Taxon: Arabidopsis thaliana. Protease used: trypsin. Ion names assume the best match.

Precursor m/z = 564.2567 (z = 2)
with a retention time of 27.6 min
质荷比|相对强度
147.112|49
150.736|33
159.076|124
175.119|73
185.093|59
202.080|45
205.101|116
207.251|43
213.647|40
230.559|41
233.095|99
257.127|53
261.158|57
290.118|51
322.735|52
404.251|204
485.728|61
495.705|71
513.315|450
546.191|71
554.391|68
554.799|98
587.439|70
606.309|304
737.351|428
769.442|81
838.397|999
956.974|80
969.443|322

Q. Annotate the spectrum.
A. [(147.112, "y(1) +K"), (404.251, "y(3) +KE"), (606.309, "y(5) +SD"), (737.351, "y(6) +M"), (838.397, "y(7) +T"), (969.443, "y(8) +M"), (159.076, "b(2) +SA"), (290.118, "b(3) +M"), (205.101, "int. MT-CO"), (233.095, "int. MT")]

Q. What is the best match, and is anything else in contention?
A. SAMTMSDKEK
Match probability: 99%

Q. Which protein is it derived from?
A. Probable alpha,alpha-trehalose-phosphate synthase [UDP-forming] 11 (TPS11, Q9ZV48), residues 500 to 509; the same sequence is also encoded elsewhere (other genes: 3).

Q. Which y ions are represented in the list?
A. y1, y3, y5, y6, y7 and y8.

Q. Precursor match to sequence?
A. The m/z calculates to 564.2572, so the error is -0.9 ppm.